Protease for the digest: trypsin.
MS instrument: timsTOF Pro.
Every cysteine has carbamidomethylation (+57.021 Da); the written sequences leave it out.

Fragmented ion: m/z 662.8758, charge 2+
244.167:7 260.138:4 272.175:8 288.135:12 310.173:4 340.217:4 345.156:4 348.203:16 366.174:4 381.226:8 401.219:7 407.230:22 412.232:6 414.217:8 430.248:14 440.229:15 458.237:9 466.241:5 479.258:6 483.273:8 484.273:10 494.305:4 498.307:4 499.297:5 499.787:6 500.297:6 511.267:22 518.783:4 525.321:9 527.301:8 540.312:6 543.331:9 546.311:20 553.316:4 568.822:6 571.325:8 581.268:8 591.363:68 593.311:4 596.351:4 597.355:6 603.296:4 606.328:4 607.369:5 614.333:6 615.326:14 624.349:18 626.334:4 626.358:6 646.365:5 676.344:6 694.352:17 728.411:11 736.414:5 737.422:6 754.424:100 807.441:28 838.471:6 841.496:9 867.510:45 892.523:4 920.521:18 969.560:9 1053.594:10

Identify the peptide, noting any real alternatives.
LGTWIYPLHPK
Certainty: 99%

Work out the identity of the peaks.
244.167: y2 | 260.138: internal TW-CO | 288.135: internal TW | 345.156: internal GTW | 348.203: internal PLH | 381.226: y3 | 401.219: internal TWI | 430.248: a4 | 440.229: b4-H2O | 458.237: b4 | 494.305: y4 | 511.267: internal YPLH | 518.783: y8-NH3++ | 527.301: y8++ | 543.331: a5 | 553.316: b5-H2O | 568.822: y9-H2O++ | 571.325: b5 | 591.363: y5 | 606.328: y10++ | 754.424: y6 | 867.510: y7 | 1053.594: y8

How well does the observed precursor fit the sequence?
The expected m/z is 662.8742, making the error +2.3 ppm.

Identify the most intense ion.
Peak m/z 754.424 -> y6: the last 6 residues (YPLHPK), charge 1+.

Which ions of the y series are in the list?
y2, y3, y4, y5, y6, y7, y8 and y10.

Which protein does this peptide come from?
Senescence domain-containing protein (XAT740_LOCUS7375, A0A813YRJ4, Adineta ricciae), residues 186 to 196.